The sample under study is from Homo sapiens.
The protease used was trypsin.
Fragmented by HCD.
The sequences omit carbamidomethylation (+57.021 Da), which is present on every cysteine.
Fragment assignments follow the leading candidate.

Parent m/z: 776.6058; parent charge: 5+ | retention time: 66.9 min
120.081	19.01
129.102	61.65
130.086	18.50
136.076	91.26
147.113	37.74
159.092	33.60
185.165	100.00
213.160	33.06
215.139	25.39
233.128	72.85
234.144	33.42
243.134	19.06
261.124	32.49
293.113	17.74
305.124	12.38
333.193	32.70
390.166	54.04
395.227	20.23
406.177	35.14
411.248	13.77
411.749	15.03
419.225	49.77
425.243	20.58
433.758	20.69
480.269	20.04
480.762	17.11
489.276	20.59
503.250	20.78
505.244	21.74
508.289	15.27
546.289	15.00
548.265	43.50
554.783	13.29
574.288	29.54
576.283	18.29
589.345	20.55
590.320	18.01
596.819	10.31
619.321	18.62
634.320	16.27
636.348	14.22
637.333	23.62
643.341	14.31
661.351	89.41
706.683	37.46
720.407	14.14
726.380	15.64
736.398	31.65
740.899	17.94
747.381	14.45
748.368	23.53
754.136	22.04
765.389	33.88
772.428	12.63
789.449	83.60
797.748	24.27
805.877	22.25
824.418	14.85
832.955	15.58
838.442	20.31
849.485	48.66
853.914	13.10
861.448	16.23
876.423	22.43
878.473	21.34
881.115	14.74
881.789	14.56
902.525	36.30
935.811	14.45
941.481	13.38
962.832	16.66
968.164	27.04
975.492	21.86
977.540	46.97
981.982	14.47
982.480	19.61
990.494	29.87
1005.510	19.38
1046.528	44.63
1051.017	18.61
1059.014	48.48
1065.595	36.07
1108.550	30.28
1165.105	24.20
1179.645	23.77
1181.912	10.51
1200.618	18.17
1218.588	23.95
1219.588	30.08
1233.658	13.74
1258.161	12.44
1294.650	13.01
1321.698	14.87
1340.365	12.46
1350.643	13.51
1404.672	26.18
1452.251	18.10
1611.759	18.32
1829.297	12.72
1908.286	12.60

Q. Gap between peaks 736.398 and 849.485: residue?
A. gap=113.087; residue=leucine or isoleucine (L/I); residue mass=113.084

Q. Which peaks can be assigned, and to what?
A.
147.11 y1 +K
234.14 y2 +S
419.23 y4 +GQ
548.27 y5 +E
661.35 y6 +I
789.45 y7 +K
395.23 y7++
902.53 y8 +I
1065.60 y9 +Y
1179.65 y10 +N
590.32 y10++
990.49 y16++
1059.01 y17++ +H
1108.55 y18++ +V
1200.62 y20++ +AL
838.44 y21+++ +I
1321.70 y22++ +E
935.81 y23+++ +Y
968.16 y24+++ +P
213.16 b2 +VL
736.40 b6
849.49 b7 +I
425.24 b7++
977.54 b8 +Q
489.28 b8++
1165.11 b19++
129.10 y1-H2O
130.09 y1-NH3
643.34 y6-H2O
772.43 y7-NH3
824.42 y14-NH3++
981.98 y16-NH3++
589.35 b5-H2O
480.27 b8-H2O++
480.76 b8-NH3++
185.17 a2
215.14 int LE-CO
233.13 int PY-CO
243.13 int LE
261.12 int PY
293.11 int YE
390.17 int PYE
503.25 int PYEI
508.29 int LEKH
574.29 int PYEIA
136.08 imm. Y
159.09 imm. W
982.48 y16-NH3++ iso1

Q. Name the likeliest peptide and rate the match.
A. VLEKHEIQPYEIALVHWENEELNYIKIEGQSK
Confidence: very high, 99%

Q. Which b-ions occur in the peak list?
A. b2, b6, b7, b8 and b19.

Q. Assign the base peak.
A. m/z 185.165 is identified as a2, representing the first 2 residues (VL), charge 1+, minus CO.

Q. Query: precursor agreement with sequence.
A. m/z calculated: 776.6051. Resulting error: +0.9 ppm.

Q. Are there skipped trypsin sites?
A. The count is 2, after K4 and K26.